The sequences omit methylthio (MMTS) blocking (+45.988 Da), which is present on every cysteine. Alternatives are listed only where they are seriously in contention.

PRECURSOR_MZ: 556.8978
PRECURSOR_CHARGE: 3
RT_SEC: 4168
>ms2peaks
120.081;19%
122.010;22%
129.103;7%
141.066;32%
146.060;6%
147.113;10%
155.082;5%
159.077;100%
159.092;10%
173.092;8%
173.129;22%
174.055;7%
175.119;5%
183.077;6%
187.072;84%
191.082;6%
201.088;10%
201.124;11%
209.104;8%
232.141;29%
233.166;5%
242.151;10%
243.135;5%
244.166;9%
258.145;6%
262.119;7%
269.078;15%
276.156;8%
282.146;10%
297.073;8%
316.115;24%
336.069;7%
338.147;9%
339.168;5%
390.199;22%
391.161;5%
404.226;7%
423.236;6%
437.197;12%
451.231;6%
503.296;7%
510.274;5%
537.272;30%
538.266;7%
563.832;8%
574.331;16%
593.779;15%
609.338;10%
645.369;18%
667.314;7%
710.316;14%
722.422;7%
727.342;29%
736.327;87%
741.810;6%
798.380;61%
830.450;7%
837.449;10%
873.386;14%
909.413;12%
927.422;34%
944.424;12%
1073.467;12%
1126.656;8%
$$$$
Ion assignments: imm(F) at 120.081; a2 at 159.077; y1 at 175.119; b2 at 187.072; y2 at 232.141; b3 at 336.069; internal EAH at 338.147; y7²⁺ at 437.197; internal IEAH at 451.231; y10²⁺ at 593.779; y11²⁺ at 667.314; y6 at 736.327; y12²⁺ at 741.810; y7 at 873.386; y8 at 944.424; y9 at 1073.467
Ranked matches:
  ADCFIEAHPEYDGR	99%
Modified residues: only the fixed ones; Theoretical neutral mass: 1667.6708 Da; Precursor mass error: +0.4 ppm; Intensity explained: 41%; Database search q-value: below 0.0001; Precursor neutral mass: 1667.672 Da; Residues whose order the peaks leave open: A1-D2, P9-D12

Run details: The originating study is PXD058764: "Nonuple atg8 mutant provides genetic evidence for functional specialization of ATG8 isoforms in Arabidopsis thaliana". The sample derives from Arabidopsis thaliana. Conditions of this sample: strain: Col-0; material: seedlings, 7-day-old; extract: streptavidin pull-down of biotinylated proteins, on-bead trypsin digest. Digestion protease: trypsin. Precursors were fragmented using HCD; instrument: Orbitrap Exploris 480.